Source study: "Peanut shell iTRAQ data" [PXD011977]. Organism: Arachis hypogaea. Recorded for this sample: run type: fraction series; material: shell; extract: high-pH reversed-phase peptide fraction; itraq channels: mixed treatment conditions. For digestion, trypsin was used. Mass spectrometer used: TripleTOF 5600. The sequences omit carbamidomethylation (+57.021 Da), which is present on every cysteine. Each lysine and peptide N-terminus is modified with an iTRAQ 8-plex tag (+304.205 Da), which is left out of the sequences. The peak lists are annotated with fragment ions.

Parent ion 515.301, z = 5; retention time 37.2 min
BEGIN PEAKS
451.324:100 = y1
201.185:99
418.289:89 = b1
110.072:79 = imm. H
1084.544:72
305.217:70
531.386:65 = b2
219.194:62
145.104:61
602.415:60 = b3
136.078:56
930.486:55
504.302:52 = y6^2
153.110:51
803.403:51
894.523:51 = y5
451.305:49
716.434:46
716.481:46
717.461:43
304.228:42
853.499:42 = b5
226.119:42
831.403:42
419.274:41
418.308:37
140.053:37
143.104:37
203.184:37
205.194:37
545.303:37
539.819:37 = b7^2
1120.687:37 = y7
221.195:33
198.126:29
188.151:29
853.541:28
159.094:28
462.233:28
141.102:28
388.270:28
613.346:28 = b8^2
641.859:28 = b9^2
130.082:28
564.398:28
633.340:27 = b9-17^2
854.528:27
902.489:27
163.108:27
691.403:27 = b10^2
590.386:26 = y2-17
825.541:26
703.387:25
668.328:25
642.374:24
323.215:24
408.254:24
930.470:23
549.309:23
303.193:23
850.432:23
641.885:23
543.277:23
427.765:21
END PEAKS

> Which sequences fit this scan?
LLANHPQFGVALLTADRK, 99%

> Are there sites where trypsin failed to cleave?
Number missed: 1, directly after R17.

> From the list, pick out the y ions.
y1, y5, y6 and y7.

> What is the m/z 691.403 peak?
m/z 691.403 is due to b10^2, that is, the first 10 residues (LLANHPQFGV), charge 2+.

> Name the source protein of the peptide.
Semialdehyde dehydrogenase NAD-binding domain-containing protein (Ahy_A10g049498, A0A445B796), residues 59 to 76; it is shared, with other genes numbering 1.